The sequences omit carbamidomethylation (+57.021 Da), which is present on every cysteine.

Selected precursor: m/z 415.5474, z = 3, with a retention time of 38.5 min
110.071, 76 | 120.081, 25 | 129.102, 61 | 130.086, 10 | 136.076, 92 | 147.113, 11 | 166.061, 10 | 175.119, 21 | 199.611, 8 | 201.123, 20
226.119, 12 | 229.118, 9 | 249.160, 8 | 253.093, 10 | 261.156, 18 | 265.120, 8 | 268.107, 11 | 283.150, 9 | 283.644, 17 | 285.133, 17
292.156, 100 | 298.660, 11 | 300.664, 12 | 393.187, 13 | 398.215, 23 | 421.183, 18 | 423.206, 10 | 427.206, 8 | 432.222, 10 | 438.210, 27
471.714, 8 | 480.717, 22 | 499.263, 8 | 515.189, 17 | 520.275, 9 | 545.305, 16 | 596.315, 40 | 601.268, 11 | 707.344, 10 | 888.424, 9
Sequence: KDLYEPTHGGK (very high)
Modified residues: none; Calculated mass: 1243.6197 Da; Mass error: +0.5 ppm; Share of listed intensity explained: 53%; Backbone bonds with an ion: 7 of 10
Peak labels: imm(H) at 110.071; y1-H2O at 129.102; y1-NH3 at 130.086; imm(Y) at 136.076; y1 at 147.113; y4^2 at 199.611; internal-DL-CO at 201.123; b2-H2O at 226.119; internal-DL at 229.118; y3 at 261.156; y6^2 at 298.660; internal-PTHG at 393.187; y4 at 398.215; y5 at 499.263; b4 at 520.275; y6 at 596.315; y7-H2O at 707.344; y8 at 888.424

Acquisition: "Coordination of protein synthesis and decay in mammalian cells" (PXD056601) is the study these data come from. Sample: Mus musculus. Proteolytic enzyme: trypsin. Mass spectrometer: Orbitrap Exploris 480. Fragmentation method: HCD.